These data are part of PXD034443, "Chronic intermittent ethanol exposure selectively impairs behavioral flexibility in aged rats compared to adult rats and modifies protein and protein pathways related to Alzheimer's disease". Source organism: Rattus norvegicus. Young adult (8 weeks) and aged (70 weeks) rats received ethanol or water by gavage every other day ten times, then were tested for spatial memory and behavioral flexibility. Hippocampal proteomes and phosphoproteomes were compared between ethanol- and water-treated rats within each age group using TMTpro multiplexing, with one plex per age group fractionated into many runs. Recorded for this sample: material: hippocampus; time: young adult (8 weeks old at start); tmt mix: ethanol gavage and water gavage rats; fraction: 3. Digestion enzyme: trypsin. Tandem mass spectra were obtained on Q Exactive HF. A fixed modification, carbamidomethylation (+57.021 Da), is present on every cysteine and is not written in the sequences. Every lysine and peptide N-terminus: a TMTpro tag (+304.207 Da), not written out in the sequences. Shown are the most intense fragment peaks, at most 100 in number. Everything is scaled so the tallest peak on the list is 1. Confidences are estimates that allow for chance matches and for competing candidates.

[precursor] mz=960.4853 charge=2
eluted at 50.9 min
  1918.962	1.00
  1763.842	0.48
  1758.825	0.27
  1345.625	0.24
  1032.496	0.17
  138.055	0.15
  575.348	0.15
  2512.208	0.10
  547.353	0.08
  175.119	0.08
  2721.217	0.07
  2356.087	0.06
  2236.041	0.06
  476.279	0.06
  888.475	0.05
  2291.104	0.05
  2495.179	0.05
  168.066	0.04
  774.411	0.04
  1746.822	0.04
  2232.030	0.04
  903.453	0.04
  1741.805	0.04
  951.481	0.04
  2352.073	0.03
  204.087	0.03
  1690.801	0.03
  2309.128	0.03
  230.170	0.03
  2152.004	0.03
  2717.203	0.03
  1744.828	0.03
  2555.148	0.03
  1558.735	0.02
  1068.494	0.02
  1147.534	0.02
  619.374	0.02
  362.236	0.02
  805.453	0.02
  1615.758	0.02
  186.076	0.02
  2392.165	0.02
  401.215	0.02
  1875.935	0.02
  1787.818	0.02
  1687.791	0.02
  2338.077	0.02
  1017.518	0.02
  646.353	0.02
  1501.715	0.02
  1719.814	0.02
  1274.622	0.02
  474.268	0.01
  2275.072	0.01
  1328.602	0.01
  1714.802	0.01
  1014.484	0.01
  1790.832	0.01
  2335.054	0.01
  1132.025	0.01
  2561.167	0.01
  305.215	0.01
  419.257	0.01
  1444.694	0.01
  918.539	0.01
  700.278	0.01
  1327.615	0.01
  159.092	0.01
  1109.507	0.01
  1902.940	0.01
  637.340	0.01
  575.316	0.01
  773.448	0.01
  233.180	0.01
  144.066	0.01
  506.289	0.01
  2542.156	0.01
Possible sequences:
1. GGGVPTDEEQATGLER (near certain)
Precursor mass error: +0.2 ppm; Specificity: one end was not made by the enzyme; Order not fixed by the main ion series: P5-T6, G13-E15
Peak identities: 1345.625 y12, 1032.496 y9, 575.348 b4, 547.353 a4, 175.119 y1, 476.279 b3, 888.475 b7, 774.411 y7, 903.453 y8, 951.481 precursor-H2O^2, 1558.735 y15, 1147.534 y10, 362.236 b1, 1017.518 b8, 646.353 y6, 1501.715 y14, 1274.622 b10, 474.268 y4, 1328.602 y12-NH3, 1014.484 y9-H2O, 305.215 whole tag, 419.257 b2, 1444.694 y13, 700.278 internal-PTDEEQ, 1327.615 y12-H2O, 575.316 y5, 773.448 b6